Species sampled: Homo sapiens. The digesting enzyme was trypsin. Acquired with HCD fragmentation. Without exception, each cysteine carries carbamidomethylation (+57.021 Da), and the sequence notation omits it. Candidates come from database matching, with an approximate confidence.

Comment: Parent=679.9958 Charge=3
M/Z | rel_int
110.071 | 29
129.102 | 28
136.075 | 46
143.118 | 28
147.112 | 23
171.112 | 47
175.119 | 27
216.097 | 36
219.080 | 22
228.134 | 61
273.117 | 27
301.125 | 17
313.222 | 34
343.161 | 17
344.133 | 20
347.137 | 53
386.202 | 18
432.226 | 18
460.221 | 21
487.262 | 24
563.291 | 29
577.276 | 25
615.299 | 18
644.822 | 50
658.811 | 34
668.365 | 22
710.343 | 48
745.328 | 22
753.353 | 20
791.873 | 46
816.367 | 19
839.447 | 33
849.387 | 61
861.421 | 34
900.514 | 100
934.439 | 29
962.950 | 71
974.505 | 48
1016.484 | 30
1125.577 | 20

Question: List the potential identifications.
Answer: LGGLDYMYSAQGNGGGPPRK
Chance of being right: 99%
Competing matches: none

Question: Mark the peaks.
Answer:
y1: 147.112
y9: 839.447
y12: 1125.577
y12 2+: 563.291
y13 2+: 644.822
y14 2+: 710.343
y15 2+: 791.873
y16 2+: 849.387
y18 2+: 934.439
y19 2+: 962.950
b2: 171.112
b3: 228.134
y1-H2O: 129.102
a2: 143.118
int. GGLD: 343.161
imm Y: 136.075

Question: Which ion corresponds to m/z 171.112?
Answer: The ion at m/z 171.112 is b2, corresponding to the first 2 residues (LG), charge 1+.

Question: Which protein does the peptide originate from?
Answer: N-terminal kinase-like protein (SCYL1, Q96KG9), residues 157 to 176.